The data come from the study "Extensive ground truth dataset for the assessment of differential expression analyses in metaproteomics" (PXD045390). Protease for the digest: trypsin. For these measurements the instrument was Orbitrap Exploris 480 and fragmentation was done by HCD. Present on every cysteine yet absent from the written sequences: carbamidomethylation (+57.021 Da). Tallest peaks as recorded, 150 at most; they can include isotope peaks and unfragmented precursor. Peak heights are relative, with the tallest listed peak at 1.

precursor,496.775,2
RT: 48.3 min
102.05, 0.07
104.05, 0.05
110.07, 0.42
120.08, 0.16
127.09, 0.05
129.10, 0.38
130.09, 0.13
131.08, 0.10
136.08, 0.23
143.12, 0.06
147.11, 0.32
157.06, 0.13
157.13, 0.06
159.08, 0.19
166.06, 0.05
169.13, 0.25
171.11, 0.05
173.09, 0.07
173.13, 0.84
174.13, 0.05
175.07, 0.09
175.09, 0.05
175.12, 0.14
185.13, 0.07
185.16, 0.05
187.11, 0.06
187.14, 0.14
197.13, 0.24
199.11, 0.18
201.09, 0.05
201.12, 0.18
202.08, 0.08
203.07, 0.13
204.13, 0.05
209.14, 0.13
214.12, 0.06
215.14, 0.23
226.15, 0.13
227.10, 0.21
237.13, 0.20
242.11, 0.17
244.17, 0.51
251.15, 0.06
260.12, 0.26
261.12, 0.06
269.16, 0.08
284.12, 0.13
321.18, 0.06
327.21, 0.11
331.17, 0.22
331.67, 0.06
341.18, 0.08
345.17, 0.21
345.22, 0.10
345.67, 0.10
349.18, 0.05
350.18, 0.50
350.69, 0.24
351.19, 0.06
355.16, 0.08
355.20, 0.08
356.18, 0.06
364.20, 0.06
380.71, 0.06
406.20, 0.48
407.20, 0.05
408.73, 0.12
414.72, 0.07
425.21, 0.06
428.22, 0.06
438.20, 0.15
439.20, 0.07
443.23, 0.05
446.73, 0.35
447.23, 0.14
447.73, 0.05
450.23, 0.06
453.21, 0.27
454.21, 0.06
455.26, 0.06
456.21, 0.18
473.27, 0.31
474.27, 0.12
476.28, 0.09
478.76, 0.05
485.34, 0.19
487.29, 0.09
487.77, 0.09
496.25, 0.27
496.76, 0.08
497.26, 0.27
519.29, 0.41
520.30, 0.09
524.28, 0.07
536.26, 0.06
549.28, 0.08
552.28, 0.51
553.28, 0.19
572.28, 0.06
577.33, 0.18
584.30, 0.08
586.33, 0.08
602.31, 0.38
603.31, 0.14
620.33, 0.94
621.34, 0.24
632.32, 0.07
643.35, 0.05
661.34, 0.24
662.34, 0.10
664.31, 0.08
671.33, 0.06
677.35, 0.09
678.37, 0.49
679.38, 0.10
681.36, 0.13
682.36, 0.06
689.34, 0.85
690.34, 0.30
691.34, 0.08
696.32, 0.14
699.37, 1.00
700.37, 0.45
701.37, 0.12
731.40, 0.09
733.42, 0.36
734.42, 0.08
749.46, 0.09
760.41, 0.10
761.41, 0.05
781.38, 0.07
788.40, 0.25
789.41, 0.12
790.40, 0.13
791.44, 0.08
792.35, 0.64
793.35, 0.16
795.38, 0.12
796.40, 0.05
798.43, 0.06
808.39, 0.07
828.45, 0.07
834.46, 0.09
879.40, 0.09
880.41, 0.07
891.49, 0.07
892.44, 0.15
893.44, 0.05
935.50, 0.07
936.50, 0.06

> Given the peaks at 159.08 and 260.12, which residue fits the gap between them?
Difference 101.04, in line with threonine (T) (residue mass 101.05).

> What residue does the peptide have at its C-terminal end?
That is arginine (R).

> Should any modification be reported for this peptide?
The answer is no.

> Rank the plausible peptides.
TGTLTIGSSR [90%]

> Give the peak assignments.
ion	m/z
a2	131.08
b2	159.08
y1	175.12
b3-H2O	242.11
b3	260.12
y3-H2O	331.17
y3	349.18
b4-H2O	355.20
y4	406.20
y4 isotope	407.20
y8-H2O++	408.73
parent-H2O++	487.77
y5	519.29
y5 isotope	520.30
y6	620.33
y6 isotope	621.34
y7	733.42
y7 isotope	734.42
y8	834.46
y9	891.49
Another precursor seems to contribute: SDIHVHVPEGATPK, 3+, precursor 496.26. Ions: y1 147.11, b2 203.07, y2 244.17, y3 345.22, b4 453.21, y5 473.27, b5 552.28, y6 602.31, b6 689.34, y7 699.37, b7 788.40, y8 798.43, y9 935.50